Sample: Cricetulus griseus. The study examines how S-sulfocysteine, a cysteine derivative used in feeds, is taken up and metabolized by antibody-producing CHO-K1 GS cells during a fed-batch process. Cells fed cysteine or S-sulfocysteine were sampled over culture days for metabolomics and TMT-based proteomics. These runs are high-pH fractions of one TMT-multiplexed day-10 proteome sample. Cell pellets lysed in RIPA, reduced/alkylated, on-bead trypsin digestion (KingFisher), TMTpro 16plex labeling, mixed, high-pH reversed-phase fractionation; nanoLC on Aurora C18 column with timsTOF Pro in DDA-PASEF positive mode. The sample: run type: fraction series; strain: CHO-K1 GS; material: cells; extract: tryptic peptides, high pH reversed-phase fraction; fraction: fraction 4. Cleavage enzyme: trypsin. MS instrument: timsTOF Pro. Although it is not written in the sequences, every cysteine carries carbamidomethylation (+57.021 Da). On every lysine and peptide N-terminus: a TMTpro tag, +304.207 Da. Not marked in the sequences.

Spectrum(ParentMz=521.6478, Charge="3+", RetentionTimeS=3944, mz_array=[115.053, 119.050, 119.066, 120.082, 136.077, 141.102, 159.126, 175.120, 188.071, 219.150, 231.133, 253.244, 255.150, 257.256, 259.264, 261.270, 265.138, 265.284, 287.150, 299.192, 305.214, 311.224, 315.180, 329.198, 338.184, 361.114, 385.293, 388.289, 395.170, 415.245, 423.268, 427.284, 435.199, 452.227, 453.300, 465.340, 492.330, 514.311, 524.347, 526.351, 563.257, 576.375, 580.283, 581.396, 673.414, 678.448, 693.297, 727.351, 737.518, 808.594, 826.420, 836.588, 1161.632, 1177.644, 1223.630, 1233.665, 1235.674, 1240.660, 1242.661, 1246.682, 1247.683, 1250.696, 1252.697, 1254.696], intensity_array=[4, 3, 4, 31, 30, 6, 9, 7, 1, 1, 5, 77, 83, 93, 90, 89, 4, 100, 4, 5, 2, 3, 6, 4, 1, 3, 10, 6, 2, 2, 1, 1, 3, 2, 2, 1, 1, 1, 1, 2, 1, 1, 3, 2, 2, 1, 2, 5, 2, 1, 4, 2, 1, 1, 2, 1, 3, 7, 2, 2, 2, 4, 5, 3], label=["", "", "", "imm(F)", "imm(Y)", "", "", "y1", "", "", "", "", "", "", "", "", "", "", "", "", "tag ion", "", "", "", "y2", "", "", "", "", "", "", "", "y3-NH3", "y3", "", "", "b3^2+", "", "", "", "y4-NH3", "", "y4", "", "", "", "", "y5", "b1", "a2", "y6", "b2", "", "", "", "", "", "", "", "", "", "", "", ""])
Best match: KVFQNYR
Conf.: 90%
Other contenders: none
Mods: only the fixed ones | Molecular formula: C60[13C]14H117N15[15N]4O17 | Precursor mass error: -0.7 ppm | Matched intensity: 13% | Bond coverage: 6 of 6 | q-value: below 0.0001